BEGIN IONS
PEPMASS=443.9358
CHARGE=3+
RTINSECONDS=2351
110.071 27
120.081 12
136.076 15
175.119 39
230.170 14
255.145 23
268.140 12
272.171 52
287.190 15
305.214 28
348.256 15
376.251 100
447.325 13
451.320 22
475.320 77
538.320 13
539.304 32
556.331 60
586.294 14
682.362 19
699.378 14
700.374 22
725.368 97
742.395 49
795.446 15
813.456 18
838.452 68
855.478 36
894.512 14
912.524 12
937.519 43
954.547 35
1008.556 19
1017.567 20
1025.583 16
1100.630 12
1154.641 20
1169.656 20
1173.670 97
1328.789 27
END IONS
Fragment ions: b1 376.251, y6-17 725.368, b2 475.320, y7-17 838.452, y4 556.331, y2 272.171, y6 742.395, y8-17 937.519, y1 175.119, y7 855.478, y8 954.547, y4-17 539.304, cleaved tag 305.214, y2-17 255.145, a1 348.256, y4-18 538.320, a2 447.325
Match: [TMTpro]-AVLGEQRPR - 0.99
Elemental formula: C51[13C]7H101N17[15N]2O16
Calculated monoisotopic mass: 1328.7849 Da
Matched intensity: 62%
Protein: Ribosome quality control complex subunit TCF25 (Tcf25, Q8R3L2)
Position in protein: 199-207

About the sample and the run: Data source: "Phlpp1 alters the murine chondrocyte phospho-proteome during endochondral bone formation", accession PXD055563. Origin (species): Mus musculus. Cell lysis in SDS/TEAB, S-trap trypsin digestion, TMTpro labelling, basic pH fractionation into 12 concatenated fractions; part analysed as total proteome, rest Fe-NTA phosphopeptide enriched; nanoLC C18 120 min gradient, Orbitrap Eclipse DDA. Sample details: material: chondrocytes; extract: total protein (unenriched); fraction: 04. The peptides result from digestion with trypsin.